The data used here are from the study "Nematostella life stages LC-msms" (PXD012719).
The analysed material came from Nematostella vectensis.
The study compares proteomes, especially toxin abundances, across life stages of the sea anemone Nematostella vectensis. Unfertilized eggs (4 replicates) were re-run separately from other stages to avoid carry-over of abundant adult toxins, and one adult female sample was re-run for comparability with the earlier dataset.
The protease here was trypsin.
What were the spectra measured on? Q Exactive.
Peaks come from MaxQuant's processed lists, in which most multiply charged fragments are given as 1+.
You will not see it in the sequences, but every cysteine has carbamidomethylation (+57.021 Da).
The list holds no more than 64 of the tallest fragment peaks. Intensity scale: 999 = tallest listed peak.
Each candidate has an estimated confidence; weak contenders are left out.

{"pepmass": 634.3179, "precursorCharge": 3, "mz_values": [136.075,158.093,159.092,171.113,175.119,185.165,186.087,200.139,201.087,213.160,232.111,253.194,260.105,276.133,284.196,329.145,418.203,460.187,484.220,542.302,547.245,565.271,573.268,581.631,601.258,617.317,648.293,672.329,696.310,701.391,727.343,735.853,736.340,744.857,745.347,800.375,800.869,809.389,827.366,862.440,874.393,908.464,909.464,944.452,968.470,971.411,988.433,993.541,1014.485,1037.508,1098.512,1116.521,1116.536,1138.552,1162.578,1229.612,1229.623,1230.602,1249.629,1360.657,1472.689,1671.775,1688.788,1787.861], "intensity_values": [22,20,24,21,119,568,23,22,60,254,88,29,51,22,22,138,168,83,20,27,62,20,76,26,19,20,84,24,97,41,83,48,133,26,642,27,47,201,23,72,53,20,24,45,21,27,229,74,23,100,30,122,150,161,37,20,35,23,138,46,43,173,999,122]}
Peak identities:
175.119 → y(1) +R
418.203 → y(4) +GGE
547.245 → y(5) +E
648.293 → y(6) +T
745.347 → y(7) +P
874.393 → y(8) +E
988.433 → y(9) +N
1116.521 → y(10) +K
1229.612 → y(11) +I
1360.657 → y(12) +M
744.857 → y(13)(2+) +Q
809.389 → y(14)(2+) +E
1688.788 → y(15) +A
1787.861 → y(16) +V
213.160 → b(2) +LV
284.196 → b(3) +A
672.329 → b(6) +EQM
158.093 → y(1)-NH3
727.343 → y(7)-H2O
971.411 → y(9)-NH3
1098.512 → y(10)-H2O
735.853 → y(13)-H2O(2+)
736.340 → y(13)-NH3(2+)
800.375 → y(14)-H2O(2+)
800.869 → y(14)-NH3(2+)
1671.775 → y(15)-NH3
185.165 → a(2)
171.113 → int VA
201.087 → int AE
232.111 → int QM-CO
260.105 → int QM
329.145 → int AEQ
460.187 → int AEQM
Likeliest peptide: LVAEQMIKNEPTEGGER
Posterior probability: 99%
Elemental formula: C79H133N23O29S | Mass error: -2.2 ppm | Intensity explained: 76% | Bond coverage: 14 of 16 | Observed mass: 1899.932 Da | Order taken from the database: G14-E16